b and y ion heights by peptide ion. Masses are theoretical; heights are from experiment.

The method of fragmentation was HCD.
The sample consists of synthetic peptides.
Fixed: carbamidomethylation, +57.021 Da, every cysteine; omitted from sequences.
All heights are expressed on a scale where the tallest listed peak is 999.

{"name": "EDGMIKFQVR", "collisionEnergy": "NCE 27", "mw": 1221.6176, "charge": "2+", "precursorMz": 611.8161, "ms2": [[175.119, 123, "y1"], [245.077, 26, "b2"], [274.187, 46, "y2"], [302.098, 223, "b3"], [339.208, 48, "y5^2"], [395.750, 78, "y6^2"], [402.246, 140, "y3"], [433.139, 232, "b4"], [461.271, 54, "y7^2"], [489.781, 999, "y8^2"], [546.223, 72, "b5"], [547.295, 295, "y9^2"], [549.314, 555, "y4"], [674.318, 15, "b6"], [677.409, 737, "y5"], [790.493, 418, "y6"], [821.386, 32, "b7"], [921.534, 33, "y7"], [949.445, 15, "b8"], [978.555, 90, "y8"], [1048.513, 24, "b9"]]}

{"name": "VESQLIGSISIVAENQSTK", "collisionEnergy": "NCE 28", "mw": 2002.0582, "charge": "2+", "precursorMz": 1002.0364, "ms2": [[147.113, 14, "y1"], [229.118, 105, "b2"], [248.160, 35, "y2"], [316.150, 18, "b3"], [335.193, 71, "y3"], [463.251, 20, "y4"], [557.293, 438, "b5"], [577.294, 141, "y5"], [670.377, 188, "b6"], [706.337, 150, "y6"], [727.398, 33, "b7"], [777.374, 365, "y7"], [780.436, 28, "y15^2"], [814.430, 76, "b8"], [876.442, 409, "y8"], [927.515, 36, "b9"], [989.526, 140, "y9"], [1076.558, 621, "y10"], [1189.642, 180, "y11"], [1276.674, 192, "y12"], [1333.696, 999, "y13"], [1446.780, 348, "y14"], [1559.864, 75, "y15"]]}

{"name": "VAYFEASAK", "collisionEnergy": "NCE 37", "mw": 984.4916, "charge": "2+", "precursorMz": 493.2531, "ms2": [[147.113, 591, "y1"], [171.113, 927, "b2"], [218.150, 241, "y2"], [305.182, 841, "y3"], [334.176, 46, "b3"], [376.219, 845, "y4"], [505.262, 840, "y5"], [652.330, 999, "y6"], [815.393, 923, "y7"], [886.430, 528, "y8"]]}

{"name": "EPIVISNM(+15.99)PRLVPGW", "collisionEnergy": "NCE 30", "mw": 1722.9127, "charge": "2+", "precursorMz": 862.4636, "ms2": [[205.097, 116, "y1"], [227.103, 87, "b2"], [262.119, 149, "y2"], [340.187, 156, "b3"], [359.171, 999, "y3"], [439.255, 243, "b4"], [458.240, 28, "y4"], [552.339, 70, "b5"], [633.847, 8, "b11^2"], [639.371, 14, "b6"], [683.382, 18, "b12^2"], [753.414, 14, "b7"], [797.942, 7, "y14^2"], [824.478, 207, "y7"], [971.513, 68, "y8"], [1085.556, 116, "y9"], [1172.588, 552, "y10"], [1266.688, 17, "b11"], [1285.672, 370, "y11"], [1365.756, 181, "b12"], [1384.741, 154, "y12"], [1497.825, 27, "y13"]]}

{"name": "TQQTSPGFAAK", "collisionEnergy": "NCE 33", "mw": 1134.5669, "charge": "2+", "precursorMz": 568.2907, "ms2": [[147.113, 138, "y1"], [218.150, 90, "y2"], [230.114, 999, "b2"], [247.142, 37, "y5^2"], [289.187, 140, "y3"], [295.668, 61, "y6^2"], [339.184, 17, "y7^2"], [358.172, 131, "b3"], [436.255, 34, "y4"], [453.738, 30, "y9^2"], [459.220, 47, "b4"], [493.277, 58, "y5"], [517.767, 17, "y10^2"], [546.252, 26, "b5"], [590.330, 695, "y6"], [677.362, 345, "y7"], [700.326, 17, "b7"], [778.409, 512, "y8"], [906.468, 570, "y9"]]}

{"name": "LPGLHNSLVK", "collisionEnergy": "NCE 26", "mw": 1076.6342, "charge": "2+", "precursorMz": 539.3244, "ms2": [[147.113, 133, "y1"], [211.144, 51, "b2"], [246.181, 38, "y2"], [268.166, 43, "b3"], [349.203, 20, "y6^2"], [360.195, 7, "b7^2"], [381.250, 27, "b4"], [416.737, 18, "b8^2"], [434.256, 117, "y8^2"], [482.782, 999, "y9^2"], [518.309, 16, "b5"], [560.340, 32, "y5"], [632.352, 5, "b6"], [697.399, 100, "y6"], [719.383, 19, "b7"], [810.483, 18, "y7"], [832.468, 43, "b8"], [867.505, 154, "y8"], [931.536, 84, "b9"], [964.557, 56, "y9"]]}

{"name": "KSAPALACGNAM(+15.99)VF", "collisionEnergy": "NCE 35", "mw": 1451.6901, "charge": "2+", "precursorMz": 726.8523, "ms2": [[166.086, 517, "y1"], [216.134, 54, "b2"], [265.155, 291, "y2"], [287.171, 242, "b3"], [320.195, 26, "b7^2"], [412.190, 113, "y3"], [455.261, 113, "b5"], [485.742, 257, "b10^2"], [521.261, 999, "b11^2"], [568.345, 322, "b6"], [594.779, 77, "b12^2"], [639.382, 245, "b7"], [644.313, 42, "b13^2"], [799.413, 151, "b8"], [856.435, 71, "b9"], [885.359, 33, "y8"], [970.477, 134, "b10"], [1041.515, 291, "b11"], [1188.550, 117, "b12"]]}

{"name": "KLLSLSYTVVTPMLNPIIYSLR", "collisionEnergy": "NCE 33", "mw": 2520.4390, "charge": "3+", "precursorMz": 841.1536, "ms2": [[175.119, 55, "y1"], [242.186, 16, "b2"], [288.203, 18, "y2"], [355.270, 43, "b3"], [375.235, 74, "y3"], [431.263, 149, "y7^2"], [442.302, 28, "b4"], [453.768, 47, "b8^2"], [488.285, 25, "y8^2"], [503.303, 38, "b9^2"], [538.298, 169, "y4"], [544.827, 12, "y9^2"], [552.837, 19, "b10^2"], [555.386, 77, "b5"], [603.361, 100, "b11^2"], [642.419, 44, "b6"], [651.382, 220, "y5"], [651.887, 66, "b12^2"], [658.873, 178, "y11^2"], [709.397, 79, "y12^2"], [764.466, 106, "y6"], [805.482, 80, "b7"], [861.519, 999, "y7"], [906.529, 203, "b8"], [975.562, 563, "y8"], [1005.598, 373, "b9"], [1088.646, 233, "y9"], [1104.666, 203, "b10"], [1205.714, 197, "b11"], [1219.687, 67, "y10"], [1316.740, 655, "y11"], [1417.787, 115, "y12"], [1433.807, 45, "b13"], [1516.856, 25, "y13"], [1660.934, 14, "b15"]]}

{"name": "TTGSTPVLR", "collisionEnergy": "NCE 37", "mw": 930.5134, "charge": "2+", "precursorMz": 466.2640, "ms2": [[175.119, 128, "y1"], [203.103, 204, "b2"], [242.666, 101, "y4^2"], [260.124, 11, "b3"], [288.203, 62, "y2"], [293.190, 10, "y5^2"], [347.156, 6, "b4"], [387.271, 51, "y3"], [484.324, 695, "y4"], [585.372, 131, "y5"], [672.404, 188, "y6"], [729.425, 999, "y7"], [830.473, 97, "y8"]]}